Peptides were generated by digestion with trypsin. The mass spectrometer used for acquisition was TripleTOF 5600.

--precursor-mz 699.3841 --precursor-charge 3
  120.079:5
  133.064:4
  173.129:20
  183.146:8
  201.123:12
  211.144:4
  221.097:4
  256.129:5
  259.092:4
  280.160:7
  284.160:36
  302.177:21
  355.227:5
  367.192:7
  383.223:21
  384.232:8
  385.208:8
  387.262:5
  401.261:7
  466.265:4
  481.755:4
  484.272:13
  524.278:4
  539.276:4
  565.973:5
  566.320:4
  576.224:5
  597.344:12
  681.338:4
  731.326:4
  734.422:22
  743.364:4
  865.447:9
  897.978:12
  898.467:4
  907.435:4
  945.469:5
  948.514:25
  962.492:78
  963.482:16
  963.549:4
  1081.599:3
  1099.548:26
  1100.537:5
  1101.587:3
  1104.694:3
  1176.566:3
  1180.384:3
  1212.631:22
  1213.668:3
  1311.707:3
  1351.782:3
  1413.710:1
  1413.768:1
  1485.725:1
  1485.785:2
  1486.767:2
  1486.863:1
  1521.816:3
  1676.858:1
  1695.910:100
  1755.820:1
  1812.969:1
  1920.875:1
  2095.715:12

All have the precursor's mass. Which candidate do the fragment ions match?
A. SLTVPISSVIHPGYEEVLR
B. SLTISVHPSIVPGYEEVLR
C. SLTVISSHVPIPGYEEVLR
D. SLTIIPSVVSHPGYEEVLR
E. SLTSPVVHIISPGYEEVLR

SLTVPISSVIHPGYEEVLR, listed as A. Matched b and y ion counts: 12 for A, 7 for B, 8 for C, 8 for D and 7 for E.

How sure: 99%
Ion assignments: 173.129 -> a2 | 201.123 -> b2 | 211.144 -> internal PI | 259.092 -> internal EE | 284.160 -> b3-H2O | 302.177 -> b3 | 383.223 -> b4-H2O | 385.208 -> internal PISS | 481.755 -> y8++ | 865.447 -> y7 | 897.978 -> y16++ | 945.469 -> y8-NH3 | 948.514 -> y17++ | 962.492 -> y8 | 1099.548 -> y9 | 1212.631 -> y10 | 1311.707 -> y11 | 1485.785 -> y13 | 1695.910 -> y15